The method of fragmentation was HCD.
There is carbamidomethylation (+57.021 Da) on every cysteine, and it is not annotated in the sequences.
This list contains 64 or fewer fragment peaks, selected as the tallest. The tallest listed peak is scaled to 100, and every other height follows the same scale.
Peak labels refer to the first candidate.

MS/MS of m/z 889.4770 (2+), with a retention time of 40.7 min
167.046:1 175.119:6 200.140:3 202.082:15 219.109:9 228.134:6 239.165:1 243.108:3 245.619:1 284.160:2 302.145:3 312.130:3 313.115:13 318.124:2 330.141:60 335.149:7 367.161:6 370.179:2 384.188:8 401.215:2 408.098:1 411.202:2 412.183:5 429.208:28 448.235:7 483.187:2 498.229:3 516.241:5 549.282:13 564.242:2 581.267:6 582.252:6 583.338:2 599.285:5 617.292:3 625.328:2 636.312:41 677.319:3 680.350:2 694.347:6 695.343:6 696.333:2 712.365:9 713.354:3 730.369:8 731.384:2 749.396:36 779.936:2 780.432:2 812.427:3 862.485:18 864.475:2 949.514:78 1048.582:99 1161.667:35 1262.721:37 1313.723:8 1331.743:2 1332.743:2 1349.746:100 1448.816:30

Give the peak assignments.
175.12 y1
200.14 int. QV-CO
202.08 b2
228.13 int. QV
243.11 int. NQ
302.15 a3
312.13 b3-H2O
313.12 b3-NH3
318.12 y2-NH3
330.14 b3
335.15 y2
401.22 a4
411.20 b4-H2O
412.18 b4-NH3
429.21 b4
448.24 y3
498.23 b5-H2O
516.24 b5
549.28 y4
617.29 b6
636.31 y5
712.37 b7-H2O
730.37 b7
731.38 y6-H2O
749.40 y6
779.94 y14-H2O 2+
780.43 y14-NH3 2+
862.49 y7
949.51 y8
1048.58 y9
1161.67 y10
1262.72 y11
1331.74 y12-H2O
1332.74 y12-H2O M+1
1349.75 y12
1448.82 y13

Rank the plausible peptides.
SNQVSTIVSLLSTLCR
P(correct): 99%